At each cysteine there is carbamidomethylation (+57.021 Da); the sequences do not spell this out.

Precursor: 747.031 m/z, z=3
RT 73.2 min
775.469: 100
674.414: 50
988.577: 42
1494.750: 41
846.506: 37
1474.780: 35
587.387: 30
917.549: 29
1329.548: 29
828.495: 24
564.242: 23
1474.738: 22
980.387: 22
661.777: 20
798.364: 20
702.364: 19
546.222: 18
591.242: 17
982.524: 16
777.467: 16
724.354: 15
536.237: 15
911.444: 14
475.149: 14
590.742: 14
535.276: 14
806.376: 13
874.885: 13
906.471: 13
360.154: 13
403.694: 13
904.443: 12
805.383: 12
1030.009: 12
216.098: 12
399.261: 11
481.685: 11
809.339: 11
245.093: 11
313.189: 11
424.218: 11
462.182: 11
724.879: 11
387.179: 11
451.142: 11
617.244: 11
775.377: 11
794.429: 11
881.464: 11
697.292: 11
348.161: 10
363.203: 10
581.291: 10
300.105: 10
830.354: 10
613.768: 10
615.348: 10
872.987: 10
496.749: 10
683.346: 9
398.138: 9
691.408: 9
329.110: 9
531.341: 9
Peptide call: SSM[+15.9949]EITEEGAEAAAATSLVISR, probable
Modified residues: oxidation on M3 | Calculated mass: 2238.0686 Da | Neutral mass: 2238.071 Da
Explained peaks: 451.142 (b4+) | 536.237 (a5+) | 546.222 (b5-H2O+) | 564.242 (b5+) | 587.387 (y5+) | 674.414 (y6+) | 775.469 (y7+) | 828.495 (y8-H2O+) | 846.506 (y8+) | 917.549 (y9+) | 980.387 (b9+) | 988.577 (y10+)

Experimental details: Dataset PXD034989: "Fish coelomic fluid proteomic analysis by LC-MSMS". Peptides were produced with trypsin as the protease. MS instrument: timsTOF Pro.